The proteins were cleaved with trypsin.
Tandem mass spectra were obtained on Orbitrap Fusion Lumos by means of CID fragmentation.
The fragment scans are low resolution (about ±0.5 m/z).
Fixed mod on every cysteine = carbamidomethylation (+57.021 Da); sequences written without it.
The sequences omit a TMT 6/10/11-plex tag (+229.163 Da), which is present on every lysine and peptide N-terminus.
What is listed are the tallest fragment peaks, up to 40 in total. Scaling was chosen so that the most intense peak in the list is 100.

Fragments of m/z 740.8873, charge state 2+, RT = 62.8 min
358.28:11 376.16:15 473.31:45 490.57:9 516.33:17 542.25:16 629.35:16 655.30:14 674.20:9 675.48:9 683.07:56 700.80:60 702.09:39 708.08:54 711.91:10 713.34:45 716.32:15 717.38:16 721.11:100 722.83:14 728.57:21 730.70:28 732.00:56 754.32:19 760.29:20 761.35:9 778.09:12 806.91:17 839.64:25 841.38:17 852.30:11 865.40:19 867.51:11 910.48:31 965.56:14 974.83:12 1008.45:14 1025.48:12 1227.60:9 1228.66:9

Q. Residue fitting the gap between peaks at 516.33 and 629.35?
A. A difference of 113.02 is observed; it matches leucine or isoleucine (L/I), residue mass 113.08.

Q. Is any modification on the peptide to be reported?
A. Yes, the peptide bears phosphorylation on S3.

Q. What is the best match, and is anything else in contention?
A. QDS(ph)LVINLNR
Posterior probability: 99%
Alternative assignments: none found

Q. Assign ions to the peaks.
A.
516.33 y4
629.35 y5
728.57 y6
1008.45 y8
358.28 b1
473.31 b2
852.30 b5
965.56 b6
910.48 y8-H3PO4
542.25 b3-H3PO4
655.30 b4-H3PO4
867.51 b6-H3PO4
732.00 precursor-H2O++